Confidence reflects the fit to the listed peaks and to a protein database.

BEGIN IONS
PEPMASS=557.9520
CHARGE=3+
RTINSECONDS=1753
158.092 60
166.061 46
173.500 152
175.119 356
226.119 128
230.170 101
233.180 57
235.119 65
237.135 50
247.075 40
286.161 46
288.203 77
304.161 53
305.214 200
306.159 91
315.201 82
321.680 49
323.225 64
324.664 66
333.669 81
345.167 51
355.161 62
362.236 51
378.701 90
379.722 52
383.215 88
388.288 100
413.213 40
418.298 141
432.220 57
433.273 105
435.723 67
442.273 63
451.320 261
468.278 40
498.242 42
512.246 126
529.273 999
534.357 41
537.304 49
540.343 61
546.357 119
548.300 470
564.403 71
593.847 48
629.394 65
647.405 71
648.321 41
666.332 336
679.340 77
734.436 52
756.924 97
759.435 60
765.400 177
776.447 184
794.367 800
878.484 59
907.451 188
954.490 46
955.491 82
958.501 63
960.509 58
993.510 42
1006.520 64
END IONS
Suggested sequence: (tmtpro)-GADMDIVHPQER (very strong)
Elemental formula: C64[13C]7H115N19[15N]2O23S; Calculated mass: 1670.8371 Da; Precursor mass error: -1.7 ppm; Bond coverage: 11 of 11; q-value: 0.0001; Protein: Adhesion G protein-coupled receptor B3 (Adgrb3, D4A831); Location: 1291-1302; Organism: Rattus norvegicus; Observed mass: 1670.834 Da; Order taken from the database: none
Identified fragments: 175.119 y1+, 304.161 y2+, 432.220 y3+, 529.273 y4+, 666.332 y5+, 333.669 y5++, 765.400 y6+, 878.484 y7+, 993.510 y8+, 362.236 b1+, 433.273 b2+, 548.300 b3+, 679.340 b4+, 794.367 b5+, 907.451 b6+, 1006.520 b7+, 158.092 y1-NH3+, 512.246 y4-NH3+, 648.321 y5-H2O+, 324.664 y5-H2O++, 226.119 int. PQ, 235.119 int. HP, 237.135 int. VH, 247.075 int. DM, 355.161 int. PQE, 305.214 intact tag

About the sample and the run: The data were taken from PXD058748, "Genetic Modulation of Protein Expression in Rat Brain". In terms of species, the sample is from Rattus norvegicus. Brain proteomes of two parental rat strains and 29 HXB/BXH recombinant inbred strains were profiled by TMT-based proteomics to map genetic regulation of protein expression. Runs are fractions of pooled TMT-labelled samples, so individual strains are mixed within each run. Recorded for this sample: material: whole brain. The proteins had been digested by trypsin. Fragmentation was carried out by HCD, with Orbitrap Fusion as the instrument.